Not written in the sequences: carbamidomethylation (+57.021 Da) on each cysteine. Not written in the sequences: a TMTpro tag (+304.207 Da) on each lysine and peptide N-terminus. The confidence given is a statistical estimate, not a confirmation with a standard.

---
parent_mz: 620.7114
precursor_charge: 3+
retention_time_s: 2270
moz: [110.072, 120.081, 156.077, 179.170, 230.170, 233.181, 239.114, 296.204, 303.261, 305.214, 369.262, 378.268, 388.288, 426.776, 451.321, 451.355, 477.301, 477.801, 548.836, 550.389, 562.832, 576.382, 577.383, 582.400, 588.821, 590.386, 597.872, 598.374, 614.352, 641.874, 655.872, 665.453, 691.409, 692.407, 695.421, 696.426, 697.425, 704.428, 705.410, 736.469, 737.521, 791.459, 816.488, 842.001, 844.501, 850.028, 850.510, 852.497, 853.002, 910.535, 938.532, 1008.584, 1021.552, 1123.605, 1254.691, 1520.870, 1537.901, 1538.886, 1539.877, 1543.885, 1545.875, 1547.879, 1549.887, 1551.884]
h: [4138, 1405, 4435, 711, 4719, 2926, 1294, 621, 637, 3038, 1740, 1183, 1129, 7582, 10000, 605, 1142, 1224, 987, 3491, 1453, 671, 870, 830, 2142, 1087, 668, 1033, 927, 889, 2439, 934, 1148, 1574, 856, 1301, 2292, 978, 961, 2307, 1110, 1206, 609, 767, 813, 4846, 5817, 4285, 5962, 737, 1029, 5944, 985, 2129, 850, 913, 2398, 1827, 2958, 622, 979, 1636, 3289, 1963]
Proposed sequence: KN(+0.98)GSQWVK (0.98)
Modifications: deamidation on N2; Theoretical neutral mass: 1859.1087 Da; Precursor mass error: +2.0 ppm; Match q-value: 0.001; Protein: Actin-related protein 2/3 complex subunit 1A (ARPC1A, Q92747); Precursor neutral mass: 1859.112 Da; Stretches of unproven order: G3-Q5
Assignments: y(1) 451.321 | b(2)²⁺ 426.776 | y(6) 1008.584 | y(2) 550.389 | tag ion 305.214 | b(6)²⁺ 655.872 | y(3) 736.469 | y(7) 1123.605 | b(1)²⁺ 369.262 | b(5)²⁺ 562.832 | b(1) 737.521 | b(7)²⁺ 705.410

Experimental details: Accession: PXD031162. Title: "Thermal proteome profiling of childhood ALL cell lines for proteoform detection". Species sampled: Homo sapiens. Experimental condition: material: cells; health: childhood B cell precursor acute lymphoblastic leukemia; extract: soluble protein after heat treatment; fraction: 55. The peptides result from digestion with trypsin. Run on Q Exactive HF, fragmented with HCD.